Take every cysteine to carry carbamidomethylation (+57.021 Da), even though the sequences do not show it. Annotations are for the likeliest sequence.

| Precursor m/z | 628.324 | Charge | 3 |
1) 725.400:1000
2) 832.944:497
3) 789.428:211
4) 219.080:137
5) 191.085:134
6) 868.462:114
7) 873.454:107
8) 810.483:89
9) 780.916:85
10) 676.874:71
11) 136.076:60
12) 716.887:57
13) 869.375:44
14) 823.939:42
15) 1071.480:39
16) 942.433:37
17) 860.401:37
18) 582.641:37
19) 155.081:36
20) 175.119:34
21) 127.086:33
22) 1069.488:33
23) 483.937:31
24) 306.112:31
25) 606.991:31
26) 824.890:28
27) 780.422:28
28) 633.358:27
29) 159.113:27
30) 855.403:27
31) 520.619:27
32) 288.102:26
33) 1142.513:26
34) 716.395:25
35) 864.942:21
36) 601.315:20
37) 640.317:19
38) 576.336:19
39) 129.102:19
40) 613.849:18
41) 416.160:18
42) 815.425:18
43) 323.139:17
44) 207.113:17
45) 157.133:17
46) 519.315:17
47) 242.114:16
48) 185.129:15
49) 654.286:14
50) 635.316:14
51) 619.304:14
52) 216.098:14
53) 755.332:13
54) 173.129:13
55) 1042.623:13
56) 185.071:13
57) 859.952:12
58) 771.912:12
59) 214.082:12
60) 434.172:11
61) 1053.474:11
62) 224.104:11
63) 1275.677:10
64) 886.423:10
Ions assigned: 725.400: y13(2+) | 832.944: y15(2+) | 789.428: y14(2+) | 219.080: b2 | 191.085: a2 | 868.462: y16(2+) | 810.483: y7 | 780.916: y14-17(2+) | 676.874: y12(2+) | 716.887: y13-17(2+) | 823.939: y15-18(2+) | 155.081: b2-64 | 175.119: y1 | 306.112: b3 | 606.991: parent-64(3+) | 780.422: y14-18(2+) | 633.358: y11(2+) | 288.102: b3-18 | 716.395: y13-18(2+) | 640.317: internal PSNNAR | 576.336: y10(2+) | 416.160: b4-18 | 519.315: y9(2+) | 242.114: b3-64 | 216.098: internal SQ | 859.952: y16-17(2+) | 434.172: b4
Leading candidate: M[+15.9949]ASQPSNNARPPTVQIR (0.99)
Modifications: oxidation on M1; Chemical formula: C77H131N27O26S; Theoretical neutral mass: 1881.9479 Da; Matched intensity: 75%

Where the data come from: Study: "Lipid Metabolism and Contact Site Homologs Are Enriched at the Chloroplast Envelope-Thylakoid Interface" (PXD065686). Derived from Lathyrus oleraceus. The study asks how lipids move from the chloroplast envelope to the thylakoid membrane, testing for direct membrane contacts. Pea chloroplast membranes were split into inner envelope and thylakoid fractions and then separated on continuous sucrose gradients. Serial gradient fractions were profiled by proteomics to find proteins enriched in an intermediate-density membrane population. Sample conditions: material: chloroplast membrane fraction; extract: sucrose gradient membrane fraction, in-gel tryptic digest. Digest: trypsin. For these measurements the instrument was Orbitrap Eclipse.